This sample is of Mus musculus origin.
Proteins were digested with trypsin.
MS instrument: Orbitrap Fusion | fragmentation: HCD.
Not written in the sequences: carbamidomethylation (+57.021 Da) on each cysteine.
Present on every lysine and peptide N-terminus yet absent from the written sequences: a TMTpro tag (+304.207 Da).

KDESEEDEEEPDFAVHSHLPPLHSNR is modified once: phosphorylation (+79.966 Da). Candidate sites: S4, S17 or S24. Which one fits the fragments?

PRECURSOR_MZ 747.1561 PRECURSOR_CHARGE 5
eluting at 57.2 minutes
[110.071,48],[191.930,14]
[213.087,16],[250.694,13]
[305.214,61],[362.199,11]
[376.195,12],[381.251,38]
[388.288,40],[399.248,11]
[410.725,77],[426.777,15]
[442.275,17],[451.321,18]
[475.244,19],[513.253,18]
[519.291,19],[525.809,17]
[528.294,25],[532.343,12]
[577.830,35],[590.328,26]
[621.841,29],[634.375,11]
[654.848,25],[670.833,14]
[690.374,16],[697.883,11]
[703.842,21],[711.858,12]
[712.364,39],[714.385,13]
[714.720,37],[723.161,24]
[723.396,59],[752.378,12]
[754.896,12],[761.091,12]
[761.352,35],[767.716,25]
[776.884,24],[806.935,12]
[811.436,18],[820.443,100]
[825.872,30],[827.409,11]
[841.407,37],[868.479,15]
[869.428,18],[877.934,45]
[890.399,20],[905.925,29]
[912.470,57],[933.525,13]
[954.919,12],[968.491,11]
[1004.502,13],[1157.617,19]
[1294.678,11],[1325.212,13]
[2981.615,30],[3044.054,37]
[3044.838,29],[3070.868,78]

Modification site S4, peptide KDES[+79.9663]EEDEEEPDFAVHSHLPPLHSNR. The modification must be on S4, not on S17, to fit b7^2+ at 761.352, b8^2+ at 825.872 and y16^2+ at 912.470. The modification must be on S4, not on S24, to fit y7^2+ at 410.725, y6 at 723.396 and y7 at 820.443.

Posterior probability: 0.99
Peak identities:
* 820.44 = y7
* 410.73 = y7^2+
* 305.21 = tag ion
* 723.40 = y6
* 912.47 = y16^2+
* 110.07 = imm. H
* 712.36 = b7-H3PO4^2+
* 841.41 = b9-H3PO4^2+
* 761.35 = b7^2+
* 825.87 = b8^2+
* 905.93 = b10-H3PO4^2+
* 590.33 = b5-H3PO4^2+
* 654.85 = b6-H3PO4^2+
* 776.88 = b8-H3PO4^2+
* 703.84 = b6^2+
* 890.40 = b9^2+
* 1157.62 = y10
* 475.24 = internal HSHL
* 513.25 = y4
* 525.81 = b4-H3PO4^2+
* 213.09 = internal PD
* 426.78 = b2^2+
* 933.53 = y8
* 376.20 = y3
* 954.92 = b10^2+
* 1294.68 = y11
* 362.20 = y6^2+